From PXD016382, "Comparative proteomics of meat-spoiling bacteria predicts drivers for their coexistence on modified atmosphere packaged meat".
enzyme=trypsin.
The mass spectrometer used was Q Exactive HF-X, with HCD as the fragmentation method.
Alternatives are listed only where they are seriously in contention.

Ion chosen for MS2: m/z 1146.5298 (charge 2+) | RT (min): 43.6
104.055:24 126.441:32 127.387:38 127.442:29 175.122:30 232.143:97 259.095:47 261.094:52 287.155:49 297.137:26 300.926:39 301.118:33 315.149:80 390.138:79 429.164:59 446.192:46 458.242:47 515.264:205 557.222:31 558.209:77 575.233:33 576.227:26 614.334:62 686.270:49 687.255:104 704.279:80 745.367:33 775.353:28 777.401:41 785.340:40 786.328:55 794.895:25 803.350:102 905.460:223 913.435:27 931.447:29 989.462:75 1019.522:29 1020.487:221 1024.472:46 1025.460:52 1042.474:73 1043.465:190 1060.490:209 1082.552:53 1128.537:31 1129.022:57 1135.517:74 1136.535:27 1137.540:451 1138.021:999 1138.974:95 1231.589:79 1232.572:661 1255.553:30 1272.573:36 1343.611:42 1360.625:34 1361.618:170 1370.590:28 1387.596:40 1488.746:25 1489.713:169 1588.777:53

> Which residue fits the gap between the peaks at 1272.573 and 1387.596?
The gap comes to 115.023. The residue that fits is aspartate (D), residue mass 115.027.

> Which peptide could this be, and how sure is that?
QWMEEVKEPN[Deamidated]DQYVGPEGR
Chance of being right: 0.99
Alternatives: none in contention

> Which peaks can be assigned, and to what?
immonium M (104.055) | y1 (175.122) | y2 (232.143) | internal-EE (259.095) | internal-ME (261.094) | a2 (287.155) | b2-H2O (297.137) | b2 (315.149) | internal-MEE (390.138) | b3-NH3 (429.164) | b3 (446.192) | y4 (458.242) | y5 (515.264) | b4-H2O (557.222) | b4-NH3 (558.209) | b4 (575.233) | y6 (614.334) | b5-H2O (686.270) | b5-NH3 (687.255) | b5 (704.279) | a6 (775.353) | y7 (777.401) | b6-H2O (785.340) | b6-NH3 (786.328) | y14^2 (794.895) | b6 (803.350) | y8 (905.460) | b7-H2O (913.435) | b7 (931.447) | y17^2 (989.462) | y9 (1020.487) | b8-H2O (1042.474) | b8-NH3 (1043.465) | b8 (1060.490) | y10 (1135.517) | precursor-NH3^2 (1138.021) | y11 (1232.572) | b10-NH3 (1255.553) | b10 (1272.573) | y12-H2O (1343.611) | y12 (1361.618) | b11 (1387.596) | y13 (1489.713) | y14 (1588.777)

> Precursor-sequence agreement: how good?
The calculated m/z comes out at 1146.5155, for an error of +12.5 ppm.